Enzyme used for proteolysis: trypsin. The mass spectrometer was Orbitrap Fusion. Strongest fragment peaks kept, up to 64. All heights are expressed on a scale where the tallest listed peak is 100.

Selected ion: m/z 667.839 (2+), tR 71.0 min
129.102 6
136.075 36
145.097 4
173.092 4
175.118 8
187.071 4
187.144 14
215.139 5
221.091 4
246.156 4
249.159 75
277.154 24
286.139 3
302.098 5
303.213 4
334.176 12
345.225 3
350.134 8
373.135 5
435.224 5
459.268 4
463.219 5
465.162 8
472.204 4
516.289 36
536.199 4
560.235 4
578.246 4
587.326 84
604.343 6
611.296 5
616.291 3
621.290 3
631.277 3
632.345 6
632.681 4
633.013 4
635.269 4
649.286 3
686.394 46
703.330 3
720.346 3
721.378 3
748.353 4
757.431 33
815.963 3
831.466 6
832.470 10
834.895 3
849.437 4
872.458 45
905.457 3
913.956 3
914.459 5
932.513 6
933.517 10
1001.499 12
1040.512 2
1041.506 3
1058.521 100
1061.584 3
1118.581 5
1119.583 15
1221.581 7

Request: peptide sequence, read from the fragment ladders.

The precursor's neutral mass is 1333.663 Da, given m/z 667.839 and charge 2+.

The y ladder begins at 19.018 (water plus a proton) and is read from the C-terminus:
y1 175.118: +156.100 = R
y2 246.156: +71.038 = A
y3 345.225: +99.069 = V
y4 459.268: +114.043 = N
y5 516.289: +57.021 = G
y6 587.326: +71.037 = A
y7 686.394: +99.068 = V
y8 757.431: +71.037 = A
y9 872.458: +115.027 = D
y10 1001.499: +129.041 = E
y11 1058.521: +57.022 = G
y12 1221.581: +163.060 = Y
Last y -> MH+ (whole peptide): 113.09 = L/I

b series from the N-terminal end, starting value H+ (1.007):
b2 277.154: +276.147 = a mass that would fit L/I + Y
b3 334.176: +57.022 = G
b4 463.219: +129.043 = E
b5 578.246: +115.027 = D
b6 649.286: +71.040 = A
b7 748.353: +99.067 = V

Matched peptide: LYGEDAVAGNVAR. Calculated mass: 1333.663 Da. The masses do not tell L from I, so that choice is not read from the ladders.

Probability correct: 0.99
Fragment annotation:
y11 1058.521
y6 587.326
a2 249.159
y7 686.394
y9 872.458
Y immonium 136.075
y5 516.289
y8 757.431
b2 277.154
b3 334.176
y10 1001.499
int. YGED 465.162
y1 175.118
int. YGE 350.134
y12 1221.581
y12^2+ 611.296
int. GED 302.098
int. GEDA 373.135
a4 435.224
b4 463.219
b5 578.246
int. GE 187.071
y2 246.156
b5-H2O 560.235
b7 748.353
int. YG 221.091
y4 459.268
b6-H2O 631.277
a6 621.290
int. DAV 286.139
b6 649.286
y3 345.225
y11-H2O 1040.512